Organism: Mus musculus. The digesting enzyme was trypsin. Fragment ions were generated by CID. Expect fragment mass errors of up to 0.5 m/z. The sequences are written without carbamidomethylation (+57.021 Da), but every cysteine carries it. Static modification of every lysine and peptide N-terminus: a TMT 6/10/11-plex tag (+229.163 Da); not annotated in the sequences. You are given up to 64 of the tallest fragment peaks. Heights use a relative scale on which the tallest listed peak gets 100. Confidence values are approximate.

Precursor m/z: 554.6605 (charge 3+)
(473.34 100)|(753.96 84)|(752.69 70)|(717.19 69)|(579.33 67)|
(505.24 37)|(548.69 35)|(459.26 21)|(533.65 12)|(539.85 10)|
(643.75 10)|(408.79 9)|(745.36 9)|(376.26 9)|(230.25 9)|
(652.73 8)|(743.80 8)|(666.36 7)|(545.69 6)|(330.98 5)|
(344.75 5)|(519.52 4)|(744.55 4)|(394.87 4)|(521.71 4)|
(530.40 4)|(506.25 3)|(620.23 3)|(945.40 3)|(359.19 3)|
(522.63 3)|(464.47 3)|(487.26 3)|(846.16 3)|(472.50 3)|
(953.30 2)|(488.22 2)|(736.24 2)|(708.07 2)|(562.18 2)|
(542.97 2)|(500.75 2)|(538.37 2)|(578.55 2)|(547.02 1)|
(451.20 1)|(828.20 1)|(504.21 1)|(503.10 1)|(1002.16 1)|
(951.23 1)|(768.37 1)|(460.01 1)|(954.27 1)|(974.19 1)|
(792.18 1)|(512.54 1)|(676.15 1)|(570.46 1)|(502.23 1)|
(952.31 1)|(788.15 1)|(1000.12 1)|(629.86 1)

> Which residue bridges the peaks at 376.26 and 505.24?
A gap of 128.98 fits glutamate (E), residue mass 129.04.

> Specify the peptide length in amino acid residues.
Peptide length = 8 residues.

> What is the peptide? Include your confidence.
TKQEPDEK
Posterior probability: 99%

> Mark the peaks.
473.34 = b(4)^2+ | 717.19 = y(4) | 579.33 = b(6)^2+ | 505.24 = y(2) | 548.69 = parent-H2O^3+ | 643.75 = b(7)^2+ | 408.79 = b(3)^2+ | 376.26 = y(1) | 666.36 = y(7)^2+ | 330.98 = b(1) | 344.75 = b(2)^2+ | 521.71 = b(5)^2+ | 506.25 = y(2) isotope | 620.23 = y(3) | 945.40 = b(4) | 487.26 = y(2)-H2O | 846.16 = y(5)

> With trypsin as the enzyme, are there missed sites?
Number missed: 1, directly after K2.

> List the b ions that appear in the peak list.
b1, b2, b3, b4, b5, b6 and b7.

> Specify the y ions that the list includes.
y1, y2, y3, y4, y5 and y7.